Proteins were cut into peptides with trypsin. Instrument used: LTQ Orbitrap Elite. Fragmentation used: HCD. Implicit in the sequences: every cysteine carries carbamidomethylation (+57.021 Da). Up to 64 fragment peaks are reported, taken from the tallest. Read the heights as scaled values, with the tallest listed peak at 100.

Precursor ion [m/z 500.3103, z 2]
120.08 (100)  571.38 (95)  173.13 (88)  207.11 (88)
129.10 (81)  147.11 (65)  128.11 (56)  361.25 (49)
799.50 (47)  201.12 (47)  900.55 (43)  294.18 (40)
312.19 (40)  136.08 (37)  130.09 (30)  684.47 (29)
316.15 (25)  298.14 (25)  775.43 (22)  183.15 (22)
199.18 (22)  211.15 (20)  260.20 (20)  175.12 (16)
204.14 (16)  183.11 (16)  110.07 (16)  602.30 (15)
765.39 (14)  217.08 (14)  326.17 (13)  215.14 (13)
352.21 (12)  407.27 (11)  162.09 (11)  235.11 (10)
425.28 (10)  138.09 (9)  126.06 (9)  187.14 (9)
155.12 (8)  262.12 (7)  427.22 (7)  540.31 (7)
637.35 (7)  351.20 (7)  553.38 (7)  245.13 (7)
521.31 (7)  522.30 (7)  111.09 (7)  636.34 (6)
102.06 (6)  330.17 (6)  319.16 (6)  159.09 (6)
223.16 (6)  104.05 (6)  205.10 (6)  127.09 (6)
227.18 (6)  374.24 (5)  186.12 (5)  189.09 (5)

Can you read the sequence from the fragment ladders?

For the precursor at m/z 500.3103 in charge state 2+, the neutral mass is 998.606 Da.

y-ion ladder, read starting at the C-terminus, from H2O plus a proton (19.018):
y1 147.11: +128.09 = K
y2 260.20: +113.09 = L/I
y3 361.25: +101.05 = T
y5 571.38: +210.13 = a mass that would fit L/I + P
y6 684.47: +113.09 = L/I
y7 799.50: +115.03 = D
y8 900.55: +101.05 = T
Mass difference, last y ion to MH+: 99.06 = V

b series (read from the N-terminus; start 1.007, a proton):
b2 201.12: +200.11 = a mass that would fit L/I + S, or T + V
b3 316.15: +115.03 = D

So far the sequence reads VTDL<gap 210.13>TLK, with masses in place of the unread parts. Any L could be I.

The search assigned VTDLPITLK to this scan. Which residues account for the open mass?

210.13 = PI (calculated 210.137)
Its calculated mass is 998.601 Da, and the precursor gives 998.606.

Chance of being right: 99%
Annotation:
- 571.38: y5
- 173.13: a2
- 129.10: y1-H2O
- 147.11: y1
- 361.25: y3
- 799.50: y7
- 201.12: b2
- 900.55: y8
- 294.18: internal PIT-H2O
- 312.19: internal PIT
- 130.09: y1-NH3
- 684.47: y6
- 316.15: b3
- 298.14: b3-H2O
- 183.15: internal LP-CO
- 211.15: internal LP
- 260.20: y2
- 183.11: b2-H2O
- 217.08: internal TD
- 326.17: internal DLP
- 215.14: internal IT
- 425.28: internal LPIT
- 187.14: internal IT-CO
- 427.22: internal TDLP
- 553.38: y5-H2O
- 330.17: internal TDL
- 189.09: internal TD-CO